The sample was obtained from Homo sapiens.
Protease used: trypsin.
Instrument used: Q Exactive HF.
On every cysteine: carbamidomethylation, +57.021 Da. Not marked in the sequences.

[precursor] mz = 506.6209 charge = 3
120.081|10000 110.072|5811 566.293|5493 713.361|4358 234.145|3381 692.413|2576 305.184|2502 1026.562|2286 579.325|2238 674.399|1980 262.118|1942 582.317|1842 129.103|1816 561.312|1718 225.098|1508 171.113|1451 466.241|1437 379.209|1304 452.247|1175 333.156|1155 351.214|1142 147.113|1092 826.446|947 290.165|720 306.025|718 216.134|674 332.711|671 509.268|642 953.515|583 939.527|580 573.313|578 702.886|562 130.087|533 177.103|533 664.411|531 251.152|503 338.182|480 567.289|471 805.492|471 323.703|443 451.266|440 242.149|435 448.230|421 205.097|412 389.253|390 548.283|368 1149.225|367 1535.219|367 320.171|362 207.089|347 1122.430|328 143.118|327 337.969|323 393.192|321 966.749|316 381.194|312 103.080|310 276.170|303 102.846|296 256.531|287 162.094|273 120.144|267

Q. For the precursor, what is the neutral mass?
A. A neutral mass of 1516.841 Da follows from (m/z − 1.00728) × 3.

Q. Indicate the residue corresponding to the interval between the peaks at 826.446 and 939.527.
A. It works out to 113.081, which fits leucine or isoleucine (L/I) (residue mass 113.084).

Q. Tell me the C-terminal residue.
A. The residue is lysine (K).

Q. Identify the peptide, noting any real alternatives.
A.
1. IGAIHSLIFGGFASK (confidence 99%)

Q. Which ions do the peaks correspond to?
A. 120.081: immonium F; 110.072: immonium H; 566.293: y6; 713.361: y7; 234.145: y2; 692.413: b7; 305.184: y3; 1026.562: y10; 579.325: b6; 674.399: b7-H2O; 262.118: int(FGG); 582.317: y11++; 129.103: y1-H2O; 561.312: b6-H2O; 225.098: int(HS); 171.113: b2; 379.209: int(GAIH); 452.247: y4; 333.156: int(GGFA); 147.113: y1; 826.446: y8; 290.165: b6++; 216.134: y2-H2O; 509.268: y5; 939.527: y9; 573.313: y11-H2O++; 702.886: y14++; 130.087: y1-NH3; 177.103: int(FG-CO); 664.411: a7; 251.152: int(IH); 338.182: int(IHS); 805.492: b8; 451.266: int(IHSL); 242.149: b3; 205.097: int(FG); 548.283: y6-H2O; 320.171: int(IHS-H2O); 207.089: int(HS-H2O); 143.118: a2

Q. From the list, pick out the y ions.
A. y1, y2, y3, y4, y5, y6, y7, y8, y9, y10, y11 and y14.

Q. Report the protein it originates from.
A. Acyl-CoA synthetase short-chain family member 3, mitochondrial (ACSS3, Q9H6R3), residues 191 to 205.

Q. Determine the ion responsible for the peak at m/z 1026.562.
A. The ion observed at m/z 1026.562 is y10. It represents the last 10 residues (SLIFGGFASK), charge 1+.